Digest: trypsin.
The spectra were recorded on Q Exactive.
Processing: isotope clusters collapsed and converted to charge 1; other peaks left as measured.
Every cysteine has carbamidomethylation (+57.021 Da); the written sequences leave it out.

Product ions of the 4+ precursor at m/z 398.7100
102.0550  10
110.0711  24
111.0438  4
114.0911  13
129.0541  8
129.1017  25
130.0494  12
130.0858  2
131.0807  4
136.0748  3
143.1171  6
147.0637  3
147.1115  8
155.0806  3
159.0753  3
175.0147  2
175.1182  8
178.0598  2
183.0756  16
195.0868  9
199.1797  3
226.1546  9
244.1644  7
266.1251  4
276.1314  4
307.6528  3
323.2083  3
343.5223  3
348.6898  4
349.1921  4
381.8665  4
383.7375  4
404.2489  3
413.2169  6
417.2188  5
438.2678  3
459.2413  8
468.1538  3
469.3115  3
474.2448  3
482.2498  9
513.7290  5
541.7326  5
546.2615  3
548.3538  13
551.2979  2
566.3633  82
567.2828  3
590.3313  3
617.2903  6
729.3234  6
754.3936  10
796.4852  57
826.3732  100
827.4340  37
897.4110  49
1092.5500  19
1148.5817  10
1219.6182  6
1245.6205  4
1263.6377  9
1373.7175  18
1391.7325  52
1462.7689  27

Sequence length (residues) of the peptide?
14 amino acid residues.

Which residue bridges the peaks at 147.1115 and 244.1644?
With a residue mass of 97.0528, proline (P) matches the gap of 97.0529.

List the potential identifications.
[Acetyl]-SAPDEGRRDPPKPK - 99%

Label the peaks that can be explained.
102.0550 a1
129.1017 y1-H2O
130.0494 b1
130.0858 y1-NH3
147.1115 y1
183.0756 b2-H2O
226.1546 y2-H2O
244.1644 y2
323.2083 PPK internal
348.6898 y12^4
469.3115 y4
513.7290 b9^2
566.3633 y5
590.3313 y10^2
1373.7175 y12-H2O
1391.7325 y12
1462.7689 y13